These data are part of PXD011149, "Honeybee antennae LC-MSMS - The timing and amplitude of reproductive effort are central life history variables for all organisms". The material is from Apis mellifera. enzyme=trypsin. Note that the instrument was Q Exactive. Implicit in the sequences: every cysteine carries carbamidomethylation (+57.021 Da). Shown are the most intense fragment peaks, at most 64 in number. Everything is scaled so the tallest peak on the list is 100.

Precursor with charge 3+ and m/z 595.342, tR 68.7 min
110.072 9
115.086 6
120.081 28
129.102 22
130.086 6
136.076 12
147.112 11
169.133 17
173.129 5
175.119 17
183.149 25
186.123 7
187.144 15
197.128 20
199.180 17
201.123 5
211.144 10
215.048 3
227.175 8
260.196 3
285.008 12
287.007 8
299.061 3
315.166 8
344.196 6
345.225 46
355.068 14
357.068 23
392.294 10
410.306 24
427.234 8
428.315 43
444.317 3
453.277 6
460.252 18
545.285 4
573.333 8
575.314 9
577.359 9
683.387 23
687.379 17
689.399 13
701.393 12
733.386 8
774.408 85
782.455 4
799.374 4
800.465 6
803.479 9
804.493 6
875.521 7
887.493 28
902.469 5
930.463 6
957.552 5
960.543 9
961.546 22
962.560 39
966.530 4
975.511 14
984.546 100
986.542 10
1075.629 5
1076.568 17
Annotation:
- 175.119: y1
- 345.225: y3
- 460.252: y4
- 573.333: y5
- 687.379: y6
- 344.196: y6++
- 774.408: y7
- 887.493: y8
- 984.546: y9
- 186.123: b2
- 453.277: b5
- 701.393: b7
- 800.465: b8
- 966.530: y9-H2O
- 120.081: b3-H2O++
- 683.387: b7-H2O
- 782.455: b8-H2O
- 169.133: internal PV-CO
- 173.129: internal TV-CO
- 183.149: internal PL-CO
- 197.128: internal PV
- 201.123: internal TV
- 211.144: internal PL
- 315.166: internal LSN
Sequences that fit:
* GKAPVFTVPLSNIDGLR (prob. 0.99)
Mods: none | Molecular formula: C81H134N22O23 | Intensity explained: 52% | Cleavages seen: 11 of 16 | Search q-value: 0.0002 | Precursor neutral mass: 1783.004 Da | Residues whose order the peaks leave open: G1-K2, A3-V5, F6-T7, G15-L16